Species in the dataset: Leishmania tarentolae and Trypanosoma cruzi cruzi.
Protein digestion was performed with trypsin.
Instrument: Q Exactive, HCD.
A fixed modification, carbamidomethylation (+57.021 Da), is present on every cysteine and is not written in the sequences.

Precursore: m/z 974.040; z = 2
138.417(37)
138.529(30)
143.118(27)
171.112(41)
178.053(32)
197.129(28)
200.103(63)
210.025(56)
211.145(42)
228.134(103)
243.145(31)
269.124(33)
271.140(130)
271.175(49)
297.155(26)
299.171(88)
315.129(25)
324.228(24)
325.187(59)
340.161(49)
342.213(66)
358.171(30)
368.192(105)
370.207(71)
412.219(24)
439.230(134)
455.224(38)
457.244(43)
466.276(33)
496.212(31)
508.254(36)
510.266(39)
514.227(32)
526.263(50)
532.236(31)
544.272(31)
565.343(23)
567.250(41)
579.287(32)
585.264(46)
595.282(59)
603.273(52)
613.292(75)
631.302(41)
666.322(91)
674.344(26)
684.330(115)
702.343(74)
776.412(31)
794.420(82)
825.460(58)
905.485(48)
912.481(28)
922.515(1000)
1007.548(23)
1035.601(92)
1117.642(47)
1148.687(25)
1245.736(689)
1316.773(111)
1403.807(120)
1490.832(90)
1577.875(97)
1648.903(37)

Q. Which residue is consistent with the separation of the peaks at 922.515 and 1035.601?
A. Gap of 113.086 observed, consistent with residue mass 113.084 for leucine or isoleucine (L/I).

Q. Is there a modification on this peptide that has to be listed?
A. No modifications to list.

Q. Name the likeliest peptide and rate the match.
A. VAGAASSSAPIIPPYVYRK
Certainty: 99%

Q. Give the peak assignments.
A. 466.28 [y3+], 565.34 [y4+], 825.46 [y6+], 922.52 [y7+], 1035.60 [y8+], 1148.69 [y9+], 1245.74 [y10+], 1316.77 [y11+], 1403.81 [y12+], 1490.83 [y13+], 1577.88 [y14+], 1648.90 [y15+], 171.11 [b2+], 228.13 [b3+], 299.17 [b4+], 370.21 [b5+], 457.24 [b6+], 544.27 [b7+], 631.30 [b8+], 702.34 [b9+], 912.48 [b11+], 905.49 [y7-NH3+], 439.23 [b6-H2O+], 526.26 [b7-H2O+], 613.29 [b8-H2O+], 684.33 [b9-H2O+], 1007.55 [b12-H2O+], 143.12 [a2+], 271.18 [a4+], 342.21 [a5+], 674.34 [a9+], 200.10 [AGA internal], 211.15 [PI internal], 271.14 [AGAA internal], 324.23 [PII internal], 776.41 [PPYVYR internal]

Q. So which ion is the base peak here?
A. That peak, m/z 922.515, is y7+: the last 7 residues (PPYVYRK), charge 1+.

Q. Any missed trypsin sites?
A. Cleavage was missed after R18, for a total of 1.